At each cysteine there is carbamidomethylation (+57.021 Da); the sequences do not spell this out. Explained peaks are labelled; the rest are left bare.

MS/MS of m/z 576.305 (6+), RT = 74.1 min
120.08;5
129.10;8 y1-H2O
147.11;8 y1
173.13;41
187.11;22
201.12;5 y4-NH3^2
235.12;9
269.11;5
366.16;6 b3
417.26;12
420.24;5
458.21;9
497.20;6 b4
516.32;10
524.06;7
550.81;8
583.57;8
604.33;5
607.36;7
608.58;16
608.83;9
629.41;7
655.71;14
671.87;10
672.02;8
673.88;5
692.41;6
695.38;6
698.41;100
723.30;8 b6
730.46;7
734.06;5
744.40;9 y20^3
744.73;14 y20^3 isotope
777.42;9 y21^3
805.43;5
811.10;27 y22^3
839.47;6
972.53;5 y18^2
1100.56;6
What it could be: {"MPHMPEVSITVMRPTGETLHARQGIHQLASK": "90%"}
Modifications: none
Molecular formula: C148H246N46O43S3
Theoretical neutral mass: 3451.7639 Da
Explained intensity: 22%
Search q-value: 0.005
From protein: Zinc finger protein Xfin-like (LOC113504581, A0A7E5WRG6)
Precursor neutral mass: 3451.786 Da

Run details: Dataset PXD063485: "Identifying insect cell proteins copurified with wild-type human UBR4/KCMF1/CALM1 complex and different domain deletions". Source organism: Trichoplusia ni. Human UBR4/KCMF1/CALM1 E4 ubiquitin ligase complexes (wild type and deletions of the KCMF1 ZZ-DZB domain, the UBR4 BS2 domain or the UBR4 UBL domain) were purified from insect cells. LC-MS identified insect proteins that copurify with the complexes, looking for proteins lost on domain deletion. Digests with three proteases were used to map the native N-termini of the copurified proteins. Each run is a combined search result covering several complex variants. Conditions of this sample: strain: High Five cells; material: purified recombinant human UBR4/KCMF1/CALM1 complex with copurified insect proteins; extract: HisTrap affinity and size-exclusion purification. The protease here was trypsin. Which instrument and fragmentation? Orbitrap Exploris 480 and HCD.